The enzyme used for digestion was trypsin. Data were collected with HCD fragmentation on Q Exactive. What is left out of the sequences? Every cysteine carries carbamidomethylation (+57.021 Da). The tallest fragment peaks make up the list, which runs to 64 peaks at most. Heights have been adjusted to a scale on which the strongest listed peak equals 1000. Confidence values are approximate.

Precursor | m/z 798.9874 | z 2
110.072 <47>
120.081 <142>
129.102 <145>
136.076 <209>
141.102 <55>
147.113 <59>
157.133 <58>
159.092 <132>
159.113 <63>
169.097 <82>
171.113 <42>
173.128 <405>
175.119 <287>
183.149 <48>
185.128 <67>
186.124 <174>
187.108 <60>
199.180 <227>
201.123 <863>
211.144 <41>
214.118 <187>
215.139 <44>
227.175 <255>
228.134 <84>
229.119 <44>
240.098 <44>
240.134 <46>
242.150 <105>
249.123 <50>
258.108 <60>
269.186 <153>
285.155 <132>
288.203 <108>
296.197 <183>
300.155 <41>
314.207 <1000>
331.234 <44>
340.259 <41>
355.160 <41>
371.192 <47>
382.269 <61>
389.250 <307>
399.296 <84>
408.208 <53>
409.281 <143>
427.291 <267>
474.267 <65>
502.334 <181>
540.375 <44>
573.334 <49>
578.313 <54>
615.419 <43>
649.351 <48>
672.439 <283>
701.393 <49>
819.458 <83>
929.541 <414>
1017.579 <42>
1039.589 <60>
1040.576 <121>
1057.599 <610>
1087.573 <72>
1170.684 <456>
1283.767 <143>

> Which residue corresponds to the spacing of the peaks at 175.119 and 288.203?
Difference 113.084, in line with leucine or isoleucine (L/I) (residue mass 113.084).

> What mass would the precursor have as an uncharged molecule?
Applying (m/z − 1.00728) × 2 yields 1595.960 Da.

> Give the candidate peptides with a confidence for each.
SLLLLQEQGLITLR, probability 99%

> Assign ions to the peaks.
175.119 = y1 +R, 288.203 = y2 +L, 389.250 = y3 +T, 502.334 = y4 +I, 615.419 = y5 +L, 672.439 = y6 +G, 929.541 = y8 +EQ, 1057.599 = y9 +Q, 1170.684 = y10 +L, 1283.767 = y11 +L, 201.123 = b2 +SL, 314.207 = b3 +L, 427.291 = b4 +L, 540.375 = b5 +L, 1039.589 = y9-H2O, 1040.576 = y9-NH3, 296.197 = b3-H2O, 409.281 = b4-H2O, 173.128 = a2, 399.296 = a4, 171.113 = int. GL, 199.180 = int. LL-CO, 215.139 = int. IT, 227.175 = int. LL, 240.098 = int. QE-H2O, 242.150 = int. LQ, 258.108 = int. QE, 340.259 = int. LLL, 371.192 = int. LQE
Likely also present: SVLNVEPNQQSISDAIQVAIDR [z=3] - 187.108 = b2, 474.267 = y4, 573.334 = y5, 701.393 = y6, 1087.573 = y10